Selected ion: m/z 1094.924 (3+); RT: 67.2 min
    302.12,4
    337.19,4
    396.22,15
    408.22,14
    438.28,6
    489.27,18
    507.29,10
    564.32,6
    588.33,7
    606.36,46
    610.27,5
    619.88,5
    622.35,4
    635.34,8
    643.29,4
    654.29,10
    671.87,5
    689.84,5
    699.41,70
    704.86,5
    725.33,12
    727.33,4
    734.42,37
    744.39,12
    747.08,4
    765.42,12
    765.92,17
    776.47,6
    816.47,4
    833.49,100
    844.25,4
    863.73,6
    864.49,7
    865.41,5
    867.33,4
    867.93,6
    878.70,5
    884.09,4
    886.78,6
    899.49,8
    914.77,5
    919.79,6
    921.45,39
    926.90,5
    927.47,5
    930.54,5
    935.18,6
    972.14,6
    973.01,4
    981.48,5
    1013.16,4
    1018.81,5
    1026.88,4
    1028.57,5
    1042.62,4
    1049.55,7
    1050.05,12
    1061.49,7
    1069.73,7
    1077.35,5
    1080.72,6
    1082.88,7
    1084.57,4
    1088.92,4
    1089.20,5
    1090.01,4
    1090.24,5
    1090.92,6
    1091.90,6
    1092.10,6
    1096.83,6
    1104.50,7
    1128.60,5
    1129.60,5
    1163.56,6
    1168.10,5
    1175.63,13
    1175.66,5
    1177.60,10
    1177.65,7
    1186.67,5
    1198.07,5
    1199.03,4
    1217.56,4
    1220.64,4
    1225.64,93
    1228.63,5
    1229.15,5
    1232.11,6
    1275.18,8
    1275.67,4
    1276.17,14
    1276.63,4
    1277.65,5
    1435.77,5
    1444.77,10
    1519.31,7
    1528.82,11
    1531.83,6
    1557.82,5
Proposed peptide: (cam)-VAPAPAAVVPPTGPGM(ox)APVPTGVFTDIPISNIR, 35%
Interpreted peaks: y4 (489.27), y6 (699.41), y9 (1028.57), y10 (1175.63), y10++ (588.33), y14++ (765.42), y20++ (1049.55), y22++ (1128.60), y24++ (1225.64), y25++ (1275.18), b4 (396.22), b6 (564.32), b7 (635.34), b8 (734.42), b9 (833.49), b10 (930.54), b17 (1557.82), y23-H2O++ (1168.10), y29-NH3++ (1435.77), y31-H2O++ (1519.31), precursor-H2O+++ (1088.92), int(PGM(ox)) (302.12), int(APAP) (337.19), int(PAPAA) (408.22), int(PAPAAV) (507.29), y14++ iso1 (765.92), y20++ iso1 (1050.05)

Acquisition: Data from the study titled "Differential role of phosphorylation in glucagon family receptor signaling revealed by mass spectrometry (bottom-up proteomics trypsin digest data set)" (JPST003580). Species sampled: Homo sapiens. The sample: strain: FreeStyle 293-F; material: cells; treatment: glucagon (1-29); dose: 1 µM; time: 10 min. Peptides were generated by digestion with trypsin.